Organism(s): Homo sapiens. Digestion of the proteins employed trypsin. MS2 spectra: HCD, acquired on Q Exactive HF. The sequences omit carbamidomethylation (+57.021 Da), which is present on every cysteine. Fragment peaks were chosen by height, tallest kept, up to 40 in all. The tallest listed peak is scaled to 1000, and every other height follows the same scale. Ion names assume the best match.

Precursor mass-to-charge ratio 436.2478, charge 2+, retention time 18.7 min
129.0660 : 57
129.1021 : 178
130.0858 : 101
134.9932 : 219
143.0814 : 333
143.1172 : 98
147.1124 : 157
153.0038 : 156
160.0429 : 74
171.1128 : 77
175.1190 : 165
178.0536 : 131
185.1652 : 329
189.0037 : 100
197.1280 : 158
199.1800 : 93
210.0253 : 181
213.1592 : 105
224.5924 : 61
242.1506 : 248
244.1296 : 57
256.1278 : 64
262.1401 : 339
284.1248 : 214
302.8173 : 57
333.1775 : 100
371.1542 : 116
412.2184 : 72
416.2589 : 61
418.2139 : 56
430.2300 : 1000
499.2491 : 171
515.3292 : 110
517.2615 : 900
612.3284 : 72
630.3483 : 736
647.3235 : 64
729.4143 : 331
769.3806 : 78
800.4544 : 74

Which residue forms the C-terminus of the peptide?
That is lysine (K).

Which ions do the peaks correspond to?
b2 at 129.07, y1-H2O at 129.10, y1-NH3 at 130.09, y1 at 147.11, b3 at 242.15, internal GPE at 284.12, y4-H2O at 412.22, y4 at 430.23, y6 at 630.35, y8 at 800.45

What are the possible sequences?
AGITVGPEK (98%)